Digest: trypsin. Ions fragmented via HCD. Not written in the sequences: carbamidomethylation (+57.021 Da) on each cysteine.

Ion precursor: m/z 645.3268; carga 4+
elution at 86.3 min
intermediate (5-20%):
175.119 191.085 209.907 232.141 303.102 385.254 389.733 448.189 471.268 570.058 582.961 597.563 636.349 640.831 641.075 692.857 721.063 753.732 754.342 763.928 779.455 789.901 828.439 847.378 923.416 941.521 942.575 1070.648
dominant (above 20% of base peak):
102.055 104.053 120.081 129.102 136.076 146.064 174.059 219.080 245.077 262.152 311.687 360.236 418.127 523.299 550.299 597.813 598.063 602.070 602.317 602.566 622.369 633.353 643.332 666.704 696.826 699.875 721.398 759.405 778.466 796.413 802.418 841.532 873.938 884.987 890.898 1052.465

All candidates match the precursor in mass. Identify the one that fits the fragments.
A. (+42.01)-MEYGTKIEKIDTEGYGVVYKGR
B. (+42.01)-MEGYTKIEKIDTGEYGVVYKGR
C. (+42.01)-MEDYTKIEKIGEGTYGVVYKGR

Candidate C: (+42.01)-MEDYTKIEKIGEGTYGVVYKGR.

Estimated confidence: 99%
Marked peaks:
| m/z | ion |
|---|---|
| 523.299 | y4 |
| 802.418 | y21^3 |
| 643.332 | y12^2 |
| 146.064 | a1 |
| 622.369 | y5 |
| 174.059 | b1 |
| 136.076 | immonium Y |
| 759.405 | y20^3 |
| 721.398 | y19^3 M+1 |
| 311.687 | y5^2 |
| 699.875 | y13^2 |
| 778.466 | y7 |
| 104.053 | immonium M |
| 245.077 | int. ED |
| 102.055 | immonium E |
| 666.704 | y18^3 |
| 360.236 | y3 |
| 418.127 | b3 |
| 550.299 | y10^2 |
| 1052.465 | b8 |
| 884.987 | y16^2 |
| 262.152 | y4^2 |
| 828.439 | y15^2 |
| 763.928 | y14^2 |
| 941.521 | y8 |
| 721.063 | y19^3 |
| 232.141 | y2 |
| 175.119 | y1 |
| 641.075 | parent-17^4 |
| 471.268 | y8^2 |
| 923.416 | b7 |
| 389.733 | y7^2 |
| 303.102 | b2 |
| 640.831 | parent-18^4 |